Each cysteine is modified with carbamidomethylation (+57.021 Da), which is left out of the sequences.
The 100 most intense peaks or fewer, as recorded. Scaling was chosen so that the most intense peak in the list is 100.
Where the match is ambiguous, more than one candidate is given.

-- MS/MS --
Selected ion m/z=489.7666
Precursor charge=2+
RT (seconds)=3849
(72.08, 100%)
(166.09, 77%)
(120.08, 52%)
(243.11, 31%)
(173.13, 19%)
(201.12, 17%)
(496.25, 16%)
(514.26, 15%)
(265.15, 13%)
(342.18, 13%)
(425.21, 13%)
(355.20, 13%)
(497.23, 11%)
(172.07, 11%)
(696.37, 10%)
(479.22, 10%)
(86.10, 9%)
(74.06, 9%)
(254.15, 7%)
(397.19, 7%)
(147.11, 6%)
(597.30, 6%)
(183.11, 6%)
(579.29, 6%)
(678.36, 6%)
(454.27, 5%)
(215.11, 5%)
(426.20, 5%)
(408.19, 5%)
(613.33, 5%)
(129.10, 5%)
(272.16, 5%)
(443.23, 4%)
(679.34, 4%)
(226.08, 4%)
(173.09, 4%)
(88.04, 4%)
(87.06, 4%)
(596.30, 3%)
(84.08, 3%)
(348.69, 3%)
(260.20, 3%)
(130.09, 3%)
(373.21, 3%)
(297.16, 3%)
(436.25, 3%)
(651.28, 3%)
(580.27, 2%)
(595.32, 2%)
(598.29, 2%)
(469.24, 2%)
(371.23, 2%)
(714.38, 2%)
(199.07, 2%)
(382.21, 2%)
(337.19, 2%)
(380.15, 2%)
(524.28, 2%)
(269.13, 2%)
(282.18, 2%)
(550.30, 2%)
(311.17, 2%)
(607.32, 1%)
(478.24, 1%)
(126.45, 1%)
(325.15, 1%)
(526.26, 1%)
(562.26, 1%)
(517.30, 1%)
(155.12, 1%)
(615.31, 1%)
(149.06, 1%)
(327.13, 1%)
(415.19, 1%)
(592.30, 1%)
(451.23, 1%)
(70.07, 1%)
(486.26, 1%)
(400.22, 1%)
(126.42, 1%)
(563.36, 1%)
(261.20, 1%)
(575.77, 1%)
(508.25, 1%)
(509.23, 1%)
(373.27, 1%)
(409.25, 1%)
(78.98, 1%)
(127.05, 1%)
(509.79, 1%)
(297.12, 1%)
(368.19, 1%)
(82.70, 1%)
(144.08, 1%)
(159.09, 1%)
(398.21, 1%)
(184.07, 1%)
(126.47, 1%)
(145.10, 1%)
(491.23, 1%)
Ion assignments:
- 72.08: imm. V
- 74.06: imm. T
- 87.06: a1
- 120.08: imm. F
- 144.08: a2
- 145.10: internal TA-28
- 166.09: y1
- 172.07: b2
- 173.09: internal TA
- 173.13: internal VT-28
- 183.11: internal VT-18
- 201.12: internal VT
- 215.11: a3
- 226.08: b3-17
- 243.11: b3
- 254.15: internal AVT-18
- 265.15: y2
- 272.16: internal AVT
- 325.15: b4-17
- 342.18: b4
- 371.23: internal VTAV
- 373.21: internal TAVT
- 425.21: b5-18
- 426.20: b5-17
- 443.23: b5
- 486.26: a6
- 496.25: b6-18
- 497.23: b6-17
- 514.26: b6
- 595.32: b7-18
- 596.30: b7-17
- 613.33: b7
- 696.37: b8-18
- 714.38: b8
Rank 1: NGAVTAVTVF [secure]
Precursor error: +0.5 ppm; Bond coverage: 8 of 9; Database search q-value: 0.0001; From protein: Uncharacterized protein (SMACR_00206, A0A8S9A4A3); Species: Sordaria macrospora; Precursor neutral mass: 977.519 Da

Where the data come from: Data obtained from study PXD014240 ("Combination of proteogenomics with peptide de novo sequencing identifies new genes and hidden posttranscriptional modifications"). Derived from Sordaria macrospora. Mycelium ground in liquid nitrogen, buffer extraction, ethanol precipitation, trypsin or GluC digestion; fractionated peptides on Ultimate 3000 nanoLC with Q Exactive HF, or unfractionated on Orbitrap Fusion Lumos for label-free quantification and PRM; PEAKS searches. The sample: strain: R19027 (wild type); genotype: wild type; genome: PRJNA391581; material: mycelium; time: 7 days; medium: BMM liquid medium; method: trypsin digestion, pH 8. Proteins were proteolysed with trypsin.